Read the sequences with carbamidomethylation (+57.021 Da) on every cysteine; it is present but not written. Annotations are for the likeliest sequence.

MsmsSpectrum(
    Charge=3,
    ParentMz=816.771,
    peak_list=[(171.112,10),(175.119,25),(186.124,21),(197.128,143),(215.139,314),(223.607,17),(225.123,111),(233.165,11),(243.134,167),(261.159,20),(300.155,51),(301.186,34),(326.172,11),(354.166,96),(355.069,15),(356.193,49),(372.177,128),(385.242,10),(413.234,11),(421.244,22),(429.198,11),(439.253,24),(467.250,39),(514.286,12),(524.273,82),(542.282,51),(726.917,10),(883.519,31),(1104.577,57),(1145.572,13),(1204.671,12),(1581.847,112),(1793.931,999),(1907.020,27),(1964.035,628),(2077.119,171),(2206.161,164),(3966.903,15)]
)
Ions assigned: y1 (175.119) | y7 (883.519) | y13 (1581.847) | y15 (1793.931) | y16 (1907.020) | y17 (1964.035) | y18 (2077.119) | y19 (2206.161) | b2 (243.134) | b3 (372.177) | b5 (542.282) | b2-H2O (225.123) | b3-H2O (354.166) | b4-H2O (467.250) | b5-H2O (524.273) | a2 (215.139) | a5 (514.286) | IG internal (171.112) | EIG internal (300.155) | IPD internal (326.172)
ID: EIEIGIPDEQGRLDILMIHTR (90%)
Modifications: none
Elemental formula: C106H178N30O34S
Calculated monoisotopic mass: 2447.2842 Da
Share of listed intensity explained: 87%
Bonds covered: 8 of 20
Source protein: AAA family ATPase, CDC48 subfamily (cdc48-5, A0A060HSK4)
Species: Nitrososphaera viennensis
Order not shown by the fragments: E1-I2, P7-D8, E9-D14, I15-T20

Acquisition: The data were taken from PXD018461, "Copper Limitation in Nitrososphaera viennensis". Material from Nitrososphaera viennensis EN76 was analysed. Sample conditions: strain: EN76; material: cells; treatment: copper limitation (TETA chelator); time: 13 days; extract: TRIzol protein extract. Proteolysis: trypsin. Spectra were acquired on Q Exactive Plus. These are deconvoluted peaks, so an ion of higher charge, the precursor included, can appear at its 1+ m/z.